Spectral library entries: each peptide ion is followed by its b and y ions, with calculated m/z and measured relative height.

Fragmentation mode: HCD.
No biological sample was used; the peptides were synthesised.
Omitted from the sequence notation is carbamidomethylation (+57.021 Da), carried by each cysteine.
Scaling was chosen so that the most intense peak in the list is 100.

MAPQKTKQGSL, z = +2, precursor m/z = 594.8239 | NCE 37
<peaks>
132.102 7 "y1"
203.085 14 "b2"
219.134 10 "y2"
276.155 5 "y3"
404.214 8 "y4"
445.259 6 "y8++"
493.785 100 "y9++"
529.304 12 "y10++"
532.309 13 "y5"
633.357 31 "y6"
761.452 60 "y7"
889.510 16 "y8"
986.563 32 "y9"
</peaks>

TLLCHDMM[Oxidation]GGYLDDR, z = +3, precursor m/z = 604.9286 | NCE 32
<peaks>
175.119 52 "y1"
215.139 66 "b2"
259.632 1 "y4++"
290.146 100 "y2"
328.223 4 "b3"
341.164 3 "y5++"
370.673 2 "b6++"
405.173 35 "y3"
436.194 2 "b7++"
471.703 3 "y8++"
518.257 43 "y4"
537.223 1 "y9++"
566.733 2 "b10++"
625.313 3 "b5"
663.266 56 "y11++"
681.320 26 "y5"
738.342 19 "y6"
740.340 14 "b6"
743.281 31 "y12++"
795.363 71 "y7"
799.823 65 "y13++"
856.365 7 "y14++"
871.380 11 "b7"
942.399 9 "y8"
1018.415 3 "b8"
1073.439 10 "y9"
1075.437 2 "b9"
1132.458 6 "b10"
1188.466 15 "y10"
1295.522 2 "b11"
1325.525 7 "y11"
</peaks>

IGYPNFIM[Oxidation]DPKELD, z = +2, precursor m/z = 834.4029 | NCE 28
<peaks>
134.045 2 "y1"
171.113 5 "b2"
247.129 3 "y2"
334.176 9 "b3"
431.229 2 "b4"
504.266 2 "y4"
545.272 4 "b5"
601.319 53 "y5"
619.292 4 "y10++"
667.818 100 "y11++"
692.340 8 "b6"
711.342 5 "b12++"
716.346 6 "y6"
749.350 15 "y12++"
767.884 3 "b13++"
777.861 2 "y13++"
805.424 3 "b7"
863.382 14 "y7"
976.466 13 "y8"
1067.487 9 "b9"
1123.534 7 "y9"
1237.577 4 "y10"
1334.630 21 "y11"
</peaks>

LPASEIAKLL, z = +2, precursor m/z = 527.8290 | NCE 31
<peaks>
132.102 6 "y1"
211.144 24 "b2"
245.186 27 "y2"
282.181 6 "b3"
373.281 16 "y3"
405.740 34 "b8++"
444.318 8 "y4"
462.282 17 "b9++"
471.287 100 "y9++"
498.256 17 "b5"
557.402 7 "y5"
611.340 8 "b6"
682.377 13 "b7"
686.445 6 "y6"
773.477 24 "y7"
810.472 18 "b8"
844.514 29 "y8"
941.567 12 "y9"
</peaks>